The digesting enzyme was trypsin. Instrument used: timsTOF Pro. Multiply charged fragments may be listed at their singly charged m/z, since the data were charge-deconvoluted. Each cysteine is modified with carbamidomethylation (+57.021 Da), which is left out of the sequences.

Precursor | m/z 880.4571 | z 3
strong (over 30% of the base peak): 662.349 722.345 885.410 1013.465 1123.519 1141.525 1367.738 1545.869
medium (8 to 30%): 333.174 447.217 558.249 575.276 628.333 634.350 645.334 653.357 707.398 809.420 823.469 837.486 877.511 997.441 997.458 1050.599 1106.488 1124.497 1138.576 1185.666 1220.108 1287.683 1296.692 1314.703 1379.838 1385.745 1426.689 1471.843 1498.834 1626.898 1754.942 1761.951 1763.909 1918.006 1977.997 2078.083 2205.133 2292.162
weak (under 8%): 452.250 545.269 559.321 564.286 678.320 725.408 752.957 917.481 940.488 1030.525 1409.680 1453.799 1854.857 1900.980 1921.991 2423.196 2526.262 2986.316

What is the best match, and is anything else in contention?
LSFSQVFKLYTALQQYFQNGEK
Assignment confidence: very strong, 99%
Close rivals: none

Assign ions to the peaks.
| m/z | ion |
|---|---|
| 333.174 | y3 |
| 447.217 | y4 |
| 545.269 | b5-H2O |
| 558.249 | y5-NH3 |
| 575.276 | y5 |
| 634.350 | a6 |
| 662.349 | b6 |
| 722.345 | y6 |
| 809.420 | b7 |
| 885.410 | y7 |
| 1013.465 | y8 |
| 1030.525 | y17-NH3²⁺ |
| 1050.599 | b9 |
| 1123.519 | y9-H2O |
| 1124.497 | y9-NH3 |
| 1141.525 | y9 |
| 1220.108 | y20²⁺ |
| 1296.692 | b11-H2O |
| 1314.703 | b11 |
| 1367.738 | b12-H2O |
| 1385.745 | b12 |
| 1409.680 | y12-NH3 |
| 1426.689 | y12 |
| 1498.834 | b13 |
| 1626.898 | b14 |
| 1754.942 | b15 |
| 1900.980 | b16-NH3 |
| 1918.006 | b16 |
| 1977.997 | y16 |
| 2205.133 | y18 |
| 2292.162 | y19 |
| 2526.262 | y21 |

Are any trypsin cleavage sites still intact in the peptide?
missed=1; after K8.